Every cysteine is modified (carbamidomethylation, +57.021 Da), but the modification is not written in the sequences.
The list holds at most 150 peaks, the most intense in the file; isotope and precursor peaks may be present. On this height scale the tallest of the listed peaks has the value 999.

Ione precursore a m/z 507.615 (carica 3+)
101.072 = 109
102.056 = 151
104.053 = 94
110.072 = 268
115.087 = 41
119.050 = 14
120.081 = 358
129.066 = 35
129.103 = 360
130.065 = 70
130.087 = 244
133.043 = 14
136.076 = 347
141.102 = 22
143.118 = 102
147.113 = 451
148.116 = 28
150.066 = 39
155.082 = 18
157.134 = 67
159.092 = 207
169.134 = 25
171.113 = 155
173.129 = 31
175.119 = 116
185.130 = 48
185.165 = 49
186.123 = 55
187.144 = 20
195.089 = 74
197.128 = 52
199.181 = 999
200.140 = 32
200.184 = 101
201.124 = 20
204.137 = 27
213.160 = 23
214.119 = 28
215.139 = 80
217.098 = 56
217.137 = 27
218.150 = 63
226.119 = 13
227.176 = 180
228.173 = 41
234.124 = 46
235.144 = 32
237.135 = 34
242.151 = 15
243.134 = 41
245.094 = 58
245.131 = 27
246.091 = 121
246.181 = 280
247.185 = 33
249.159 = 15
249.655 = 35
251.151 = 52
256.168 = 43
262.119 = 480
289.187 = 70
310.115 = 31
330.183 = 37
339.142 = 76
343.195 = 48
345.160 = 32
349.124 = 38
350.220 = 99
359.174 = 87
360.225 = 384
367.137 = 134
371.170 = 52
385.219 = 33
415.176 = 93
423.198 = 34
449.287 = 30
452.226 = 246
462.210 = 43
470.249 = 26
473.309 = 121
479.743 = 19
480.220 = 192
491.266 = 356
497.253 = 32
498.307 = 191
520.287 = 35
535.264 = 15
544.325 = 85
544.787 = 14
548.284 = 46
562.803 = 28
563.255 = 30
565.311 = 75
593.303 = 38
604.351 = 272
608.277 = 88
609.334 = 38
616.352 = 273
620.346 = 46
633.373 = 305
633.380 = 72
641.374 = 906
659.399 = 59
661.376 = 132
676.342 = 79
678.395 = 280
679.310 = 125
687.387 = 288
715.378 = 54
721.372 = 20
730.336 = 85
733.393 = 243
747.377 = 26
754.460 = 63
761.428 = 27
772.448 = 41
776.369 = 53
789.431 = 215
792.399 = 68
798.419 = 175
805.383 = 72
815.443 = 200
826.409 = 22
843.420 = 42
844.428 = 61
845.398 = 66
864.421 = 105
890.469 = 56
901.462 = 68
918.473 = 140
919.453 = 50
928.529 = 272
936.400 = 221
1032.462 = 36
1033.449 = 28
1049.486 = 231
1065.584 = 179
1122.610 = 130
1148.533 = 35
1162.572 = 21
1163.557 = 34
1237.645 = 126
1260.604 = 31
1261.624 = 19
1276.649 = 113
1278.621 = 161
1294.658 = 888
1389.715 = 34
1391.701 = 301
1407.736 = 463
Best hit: LLGN(deam)GHLQAPCIVK, fairly confident
Chemical formula: C67H113N19O19S
Calculated mass: 1519.8181 Da
Precursor neutral mass: 1519.823 Da
Peak annotations: 147.113 y1 +K; 246.181 y2 +V; 616.352 y5 +PCI; 687.387 y6 +A; 815.443 y7 +Q; 928.529 y8 +L; 1065.584 y9 +H; 1122.610 y10 +G; 1237.645 y11 +N(deam); 1294.658 y12 +G; 1407.736 y13 +L; 227.176 b2 +LL; 593.303 b6; 1162.572 b11; 129.103 y1-H2O; 130.087 y1-NH3; 228.173 y2-H2O; 798.419 y7-NH3; 199.181 a2; 565.311 a6; 310.115 internal-N(deam)GH; 367.137 internal-GN(deam)GH; 423.198 internal-N(deam)GHL; 101.072 immonium Q; 110.072 immonium H; 133.043 immonium C(cam); 148.116 y1 isotope; 200.184 a2 isotope; 247.185 y2 isotope

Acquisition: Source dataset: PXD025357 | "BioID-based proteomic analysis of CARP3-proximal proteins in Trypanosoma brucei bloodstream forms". The sample was obtained from Trypanosoma brucei. Conditions of this sample: material: cells; time: bloodstream form. Proteolysis: trypsin. Spectrometer: Q Exactive. The peak lists were processed by MaxQuant, which moves fragments of known charge to their 1+ m/z.